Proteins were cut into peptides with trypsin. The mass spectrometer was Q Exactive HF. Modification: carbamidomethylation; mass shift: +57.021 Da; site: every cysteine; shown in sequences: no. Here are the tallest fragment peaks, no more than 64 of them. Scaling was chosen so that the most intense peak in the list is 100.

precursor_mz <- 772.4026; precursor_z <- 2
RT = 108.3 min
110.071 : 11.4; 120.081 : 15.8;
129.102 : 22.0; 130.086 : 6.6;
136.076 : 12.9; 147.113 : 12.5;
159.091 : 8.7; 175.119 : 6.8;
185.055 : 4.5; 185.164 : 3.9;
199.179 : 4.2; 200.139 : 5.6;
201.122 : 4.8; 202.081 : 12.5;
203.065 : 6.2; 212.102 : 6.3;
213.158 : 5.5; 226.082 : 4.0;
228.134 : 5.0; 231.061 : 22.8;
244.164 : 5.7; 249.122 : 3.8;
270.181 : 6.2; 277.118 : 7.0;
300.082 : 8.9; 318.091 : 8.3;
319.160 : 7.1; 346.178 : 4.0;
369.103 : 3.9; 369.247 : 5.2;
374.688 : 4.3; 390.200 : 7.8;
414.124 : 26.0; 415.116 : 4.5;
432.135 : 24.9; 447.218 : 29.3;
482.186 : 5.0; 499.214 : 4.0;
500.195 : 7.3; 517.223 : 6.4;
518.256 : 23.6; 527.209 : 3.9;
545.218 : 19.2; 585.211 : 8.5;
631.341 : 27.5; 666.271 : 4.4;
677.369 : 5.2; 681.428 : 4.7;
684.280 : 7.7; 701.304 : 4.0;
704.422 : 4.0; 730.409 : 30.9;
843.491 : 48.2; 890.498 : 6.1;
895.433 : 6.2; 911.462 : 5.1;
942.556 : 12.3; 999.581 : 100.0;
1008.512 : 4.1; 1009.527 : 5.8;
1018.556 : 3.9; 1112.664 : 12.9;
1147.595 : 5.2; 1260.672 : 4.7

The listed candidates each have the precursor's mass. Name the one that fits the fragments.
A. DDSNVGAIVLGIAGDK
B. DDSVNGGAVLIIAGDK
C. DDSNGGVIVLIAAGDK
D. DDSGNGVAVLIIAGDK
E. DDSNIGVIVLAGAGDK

E. b and y ions matched: 7 for A, 5 for B, 7 for C, 5 for D and 16 for E.

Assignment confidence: 99%
Ions assigned: y1-H2O (129.102); y1-NH3 (130.086); y1 (147.113); internal-VI-CO (185.164); internal-NI-CO (200.139); internal-SN (202.081); a2 (203.065); internal-VI (213.158); internal-NI (228.134); b2 (231.061); internal-IGV (270.181); b3-H2O (300.082); b3 (318.091); y3 (319.160); internal-GVIV (369.247); y4 (390.200); b4-H2O (414.124); b4 (432.135); y5 (447.218); a5 (517.223); y6 (518.256); b5-H2O (527.209); b5 (545.218); b6-NH3 (585.211); y7 (631.341); b7-NH3 (684.280); b7 (701.304); y8 (730.409); y9 (843.491); y10 (942.556); y11 (999.581); b10-NH3 (1009.527); y12 (1112.664)